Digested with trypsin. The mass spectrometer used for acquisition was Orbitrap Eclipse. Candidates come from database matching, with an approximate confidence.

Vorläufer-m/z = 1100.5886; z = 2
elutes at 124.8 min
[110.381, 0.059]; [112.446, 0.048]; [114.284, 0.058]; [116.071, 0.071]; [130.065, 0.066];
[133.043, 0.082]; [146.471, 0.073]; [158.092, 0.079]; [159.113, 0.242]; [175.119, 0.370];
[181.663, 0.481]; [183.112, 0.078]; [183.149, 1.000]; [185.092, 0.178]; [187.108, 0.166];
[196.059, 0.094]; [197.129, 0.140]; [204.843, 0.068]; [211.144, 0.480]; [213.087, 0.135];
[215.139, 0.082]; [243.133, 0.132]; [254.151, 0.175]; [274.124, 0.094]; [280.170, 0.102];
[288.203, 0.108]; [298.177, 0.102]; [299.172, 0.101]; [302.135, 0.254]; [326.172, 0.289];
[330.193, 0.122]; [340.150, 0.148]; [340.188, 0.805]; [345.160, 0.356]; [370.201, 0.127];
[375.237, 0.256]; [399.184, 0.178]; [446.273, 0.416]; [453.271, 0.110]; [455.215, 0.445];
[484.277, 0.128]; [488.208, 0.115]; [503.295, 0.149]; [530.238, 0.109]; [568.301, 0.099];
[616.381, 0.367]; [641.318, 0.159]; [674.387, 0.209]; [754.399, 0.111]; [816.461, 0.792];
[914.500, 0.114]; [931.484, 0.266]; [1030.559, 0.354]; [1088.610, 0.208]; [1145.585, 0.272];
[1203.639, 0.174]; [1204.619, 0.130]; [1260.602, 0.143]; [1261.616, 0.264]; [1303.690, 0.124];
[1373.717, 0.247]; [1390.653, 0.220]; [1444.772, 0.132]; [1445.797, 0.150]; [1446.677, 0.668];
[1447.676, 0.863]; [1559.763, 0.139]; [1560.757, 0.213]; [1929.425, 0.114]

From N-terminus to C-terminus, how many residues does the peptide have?
Length: 21 residues.

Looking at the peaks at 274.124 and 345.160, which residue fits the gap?
The gap is 71.036, which matches alanine (A), residue mass 71.037.

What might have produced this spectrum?
IC[Carbamidomethyl]ALNALAAVDSLVDLDAVTR [high, 99%]

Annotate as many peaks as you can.
imm. C(cam): 133.043
y(1)-17: 158.092
y(1): 175.119
b(2): 274.124
b(3): 345.160
y(3): 375.237
y(4): 446.273
y(6): 674.387
y(10): 1088.610
y(11): 1203.639
y(13): 1373.717
y(14): 1444.772

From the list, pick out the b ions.
b2 and b3.

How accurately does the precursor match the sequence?
Error +2.6 ppm vs. calculated m/z 1100.5857.